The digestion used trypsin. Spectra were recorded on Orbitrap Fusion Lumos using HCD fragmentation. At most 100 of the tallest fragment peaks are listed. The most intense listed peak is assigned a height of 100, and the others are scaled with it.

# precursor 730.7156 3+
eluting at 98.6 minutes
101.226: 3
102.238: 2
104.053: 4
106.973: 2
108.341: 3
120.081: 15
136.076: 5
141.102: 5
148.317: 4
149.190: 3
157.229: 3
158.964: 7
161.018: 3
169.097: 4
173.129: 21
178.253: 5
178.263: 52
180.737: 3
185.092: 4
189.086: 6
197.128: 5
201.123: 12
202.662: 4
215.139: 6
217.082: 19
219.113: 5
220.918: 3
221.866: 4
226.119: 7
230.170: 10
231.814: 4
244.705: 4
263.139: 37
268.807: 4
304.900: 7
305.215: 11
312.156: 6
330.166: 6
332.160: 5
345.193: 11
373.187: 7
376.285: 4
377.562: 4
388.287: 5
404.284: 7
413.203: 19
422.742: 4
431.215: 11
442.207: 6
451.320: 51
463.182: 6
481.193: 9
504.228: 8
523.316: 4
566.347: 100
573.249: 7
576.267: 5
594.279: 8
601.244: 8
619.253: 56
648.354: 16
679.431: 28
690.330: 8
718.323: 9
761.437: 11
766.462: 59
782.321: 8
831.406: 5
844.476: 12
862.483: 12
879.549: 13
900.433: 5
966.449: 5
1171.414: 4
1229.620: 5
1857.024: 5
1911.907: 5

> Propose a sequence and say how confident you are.
TDITYPAGFMDVISIDK[+304.2071] - 99%

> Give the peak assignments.
104.053: Imm-M
120.081: Imm-F
136.076: Imm-Y
141.102: internal PA-28
169.097: internal PA
173.129: internal IS-28
189.086: a2
197.128: internal IT-18
201.123: internal IS
215.139: internal IT
217.082: b2
226.119: internal PAG
305.215: tag ion
312.156: b3-18
330.166: b3
332.160: internal YPA
373.187: internal PAGF
413.203: b4-18
431.215: b4
451.320: y1
504.228: internal PAGFM
566.347: y2
576.267: b5-18
594.279: b5
619.253: internal PAGFMD
679.431: y3
766.462: y4
879.549: y5
966.449: b9

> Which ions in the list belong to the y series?
y1, y2, y3, y4 and y5.

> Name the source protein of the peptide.
Small ribosomal subunit protein eS4 (Rps4x, P62702), residues 78 to 94.

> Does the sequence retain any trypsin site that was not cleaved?
No, none.

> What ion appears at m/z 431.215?
The ion at m/z 431.215 is b4, corresponding to the first 4 residues (TDIT), charge 1+.